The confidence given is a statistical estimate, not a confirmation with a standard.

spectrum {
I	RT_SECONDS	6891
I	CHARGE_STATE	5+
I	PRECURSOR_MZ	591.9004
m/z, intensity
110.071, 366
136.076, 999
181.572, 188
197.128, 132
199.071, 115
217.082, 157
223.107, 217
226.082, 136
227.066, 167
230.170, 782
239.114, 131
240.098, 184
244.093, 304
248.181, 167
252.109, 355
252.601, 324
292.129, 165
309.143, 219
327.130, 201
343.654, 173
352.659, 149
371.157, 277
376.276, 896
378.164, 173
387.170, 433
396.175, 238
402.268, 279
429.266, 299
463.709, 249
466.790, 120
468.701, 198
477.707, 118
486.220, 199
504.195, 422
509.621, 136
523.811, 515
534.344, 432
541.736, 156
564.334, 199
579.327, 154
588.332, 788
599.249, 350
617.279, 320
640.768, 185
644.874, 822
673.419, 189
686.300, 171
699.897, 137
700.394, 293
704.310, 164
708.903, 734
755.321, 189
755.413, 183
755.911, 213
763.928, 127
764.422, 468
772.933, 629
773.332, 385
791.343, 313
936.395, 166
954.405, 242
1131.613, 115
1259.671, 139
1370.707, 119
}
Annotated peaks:
376.276 → y1
534.344 → y3
402.268 → y5(2+)
466.790 → y6(2+)
523.811 → y7(2+)
588.332 → y8(2+)
644.874 → y9(2+)
708.903 → y10(2+)
772.933 → y11(2+)
252.109 → b2
504.195 → b4
252.601 → b4(2+)
617.279 → b5
309.143 → b5(2+)
704.310 → b6
352.659 → b6(2+)
791.343 → b7
396.175 → b7(2+)
954.405 → b8
477.707 → b8(2+)
541.736 → b9(2+)
599.249 → b10(2+)
673.419 → y4-17
579.327 → y8-18(2+)
699.897 → y10-18(2+)
700.394 → y10-17(2+)
763.928 → y11-18(2+)
764.422 → y11-17(2+)
371.157 → b3-18
686.300 → b6-18
343.654 → b6-18(2+)
773.332 → b7-18
387.170 → b7-18(2+)
936.395 → b8-18
468.701 → b8-18(2+)
640.768 → b11-18(2+)
199.071 → DT-18 internal
217.082 → DT internal
244.093 → QD internal
292.129 → YQ internal
486.220 → LENE internal
110.071 → imm(H)
136.076 → imm(Y)
230.170 → cleaved tag
Peptide call: HNHDLSSYQDTIQQLENELRGTK[+229.1629]
Est. probability: 99%
Mass error: -1.0 ppm | Share of listed intensity explained: 81% | Cleavages seen: 17 of 22

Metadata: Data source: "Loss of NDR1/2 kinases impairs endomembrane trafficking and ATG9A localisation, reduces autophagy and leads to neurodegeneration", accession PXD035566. The sample derives from Mus musculus. Conditions of this sample: strain: C57BL/6J background; material: hippocampus; time: postnatal day 20; extract: total proteome (phospho-enrichment flow-through), high-pH reversed-phase fraction; tmt mix: 5 control and 5 Ndr1/2 double knockout hippocampi; fraction: high-pH fraction 4. Proteins were digested with trypsin. Instrument = Orbitrap Eclipse; fragmentation = HCD.